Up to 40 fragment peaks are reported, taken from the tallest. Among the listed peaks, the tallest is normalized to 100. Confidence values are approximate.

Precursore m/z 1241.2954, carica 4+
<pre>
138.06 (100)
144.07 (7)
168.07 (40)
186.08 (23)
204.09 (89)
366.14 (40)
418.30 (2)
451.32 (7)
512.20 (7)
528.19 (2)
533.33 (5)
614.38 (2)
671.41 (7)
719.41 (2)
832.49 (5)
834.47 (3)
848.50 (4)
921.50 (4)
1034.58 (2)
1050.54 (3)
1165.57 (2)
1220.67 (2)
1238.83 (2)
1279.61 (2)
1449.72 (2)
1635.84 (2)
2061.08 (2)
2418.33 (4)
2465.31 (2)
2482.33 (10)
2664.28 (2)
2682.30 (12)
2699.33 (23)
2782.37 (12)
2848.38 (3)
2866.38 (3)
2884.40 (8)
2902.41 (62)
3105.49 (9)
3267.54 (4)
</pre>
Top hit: [TMTpro]-LDWLGNC[Carbamidomethyl]SGLNDESYGYK[TMTpro] carrying about 2263 Da of N-glycan of unsettled composition 0.90
Fragment annotation: oxonium HexNAc fragment at 138.06; oxonium HexNAc at 204.09; Y1 at 2902.41; oxonium HexHexNAc at 366.14; oxonium HexNAc-2H2O at 168.07; oxonium HexNAc-H2O at 186.08; Y0 at 2699.33; Y2 at 3105.49; oxonium HexNAc fragment at 144.07; y3 at 671.41; y1 at 451.32; oxonium HexHexNAcFuc at 512.20; b2 at 533.33; b4 at 832.49; Y3 at 3267.54; y5 at 921.50; y6 at 1050.54; y4 at 834.47; y2 at 614.38; b3 at 719.41; y8 at 1279.61; b1 at 418.30; oxonium Hex2HexNAc at 528.19; y7 at 1165.57; y10 at 1449.72

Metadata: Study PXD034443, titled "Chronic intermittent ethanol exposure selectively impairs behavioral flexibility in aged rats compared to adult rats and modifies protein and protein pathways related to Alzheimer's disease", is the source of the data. The specimen is from Rattus norvegicus. Conditions of this sample: material: hippocampus; time: young adult (8 weeks old at start); tmt mix: ethanol gavage and water gavage rats; fraction: 3. The protein sample was treated with trypsin for digestion. Acquired on Q Exactive HF.